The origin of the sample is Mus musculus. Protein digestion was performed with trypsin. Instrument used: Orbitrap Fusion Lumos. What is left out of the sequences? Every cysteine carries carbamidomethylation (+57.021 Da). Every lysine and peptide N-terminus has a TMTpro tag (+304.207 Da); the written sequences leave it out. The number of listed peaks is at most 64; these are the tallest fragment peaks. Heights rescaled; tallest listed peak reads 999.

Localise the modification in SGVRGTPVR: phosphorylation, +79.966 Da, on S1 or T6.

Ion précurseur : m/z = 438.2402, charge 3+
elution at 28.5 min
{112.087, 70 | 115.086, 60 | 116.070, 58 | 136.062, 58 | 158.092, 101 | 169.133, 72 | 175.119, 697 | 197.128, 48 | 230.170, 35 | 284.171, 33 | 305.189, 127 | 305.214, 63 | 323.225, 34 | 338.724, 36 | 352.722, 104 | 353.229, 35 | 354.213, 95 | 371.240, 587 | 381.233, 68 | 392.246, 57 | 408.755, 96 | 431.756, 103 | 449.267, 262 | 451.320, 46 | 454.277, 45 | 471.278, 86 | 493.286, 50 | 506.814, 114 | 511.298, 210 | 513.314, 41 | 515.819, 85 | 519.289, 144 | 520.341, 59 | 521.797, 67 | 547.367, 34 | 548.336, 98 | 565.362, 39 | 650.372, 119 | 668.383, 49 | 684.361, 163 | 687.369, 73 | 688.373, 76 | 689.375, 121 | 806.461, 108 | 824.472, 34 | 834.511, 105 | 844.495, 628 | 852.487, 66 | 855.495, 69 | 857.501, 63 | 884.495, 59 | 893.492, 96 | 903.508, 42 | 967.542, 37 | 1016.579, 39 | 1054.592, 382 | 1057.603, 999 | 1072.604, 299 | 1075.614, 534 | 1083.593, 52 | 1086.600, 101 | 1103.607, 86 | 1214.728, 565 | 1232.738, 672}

The modification is placed on T6, which gives SGVRGT[+79.9663]PVR. For b4²⁺ at 352.722, b2 at 449.267 and b3 at 548.336, T6 gives a match and placement on S1 gives none.

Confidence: 0.99
Fragment ions: 112.087 immonium R-NH3, 158.092 y1-NH3, 175.119 y1, 305.214 intact tag, 352.722 b4²⁺, 353.229 y3-H2O, 354.213 y3-NH3, 371.240 y3, 381.233 b5²⁺, 392.246 b1, 449.267 b2, 454.277 y4-H3PO4, 471.278 b7-H3PO4²⁺, 511.298 y5-H3PO4, 520.341 a3, 548.336 b3, 844.495 b6-H3PO4